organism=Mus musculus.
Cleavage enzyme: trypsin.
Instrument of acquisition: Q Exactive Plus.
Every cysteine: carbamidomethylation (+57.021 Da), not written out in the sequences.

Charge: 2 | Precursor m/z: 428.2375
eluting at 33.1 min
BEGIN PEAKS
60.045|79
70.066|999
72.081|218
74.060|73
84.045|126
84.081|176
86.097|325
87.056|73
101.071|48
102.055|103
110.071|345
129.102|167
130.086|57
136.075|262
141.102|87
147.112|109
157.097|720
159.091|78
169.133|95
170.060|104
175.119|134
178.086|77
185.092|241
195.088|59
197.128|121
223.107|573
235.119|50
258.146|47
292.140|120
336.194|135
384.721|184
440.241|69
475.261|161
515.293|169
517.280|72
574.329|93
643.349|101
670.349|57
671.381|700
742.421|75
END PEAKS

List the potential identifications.
1) SPPVSVNR (confident)

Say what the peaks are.
a(1) (60.05); imm. P (70.07); imm. V (72.08); imm. N (87.06); a(2) (157.10); int PV-28 (169.13); y(1) (175.12); b(2) (185.09); int PV (197.13); y(6)^2+ (336.19); y(7)^2+ (384.72); y(4) (475.26); y(5) (574.33); y(6) (671.38)

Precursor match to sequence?
Referenced to the computed m/z of 428.2378, the error is -0.7 ppm.

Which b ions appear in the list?
b2.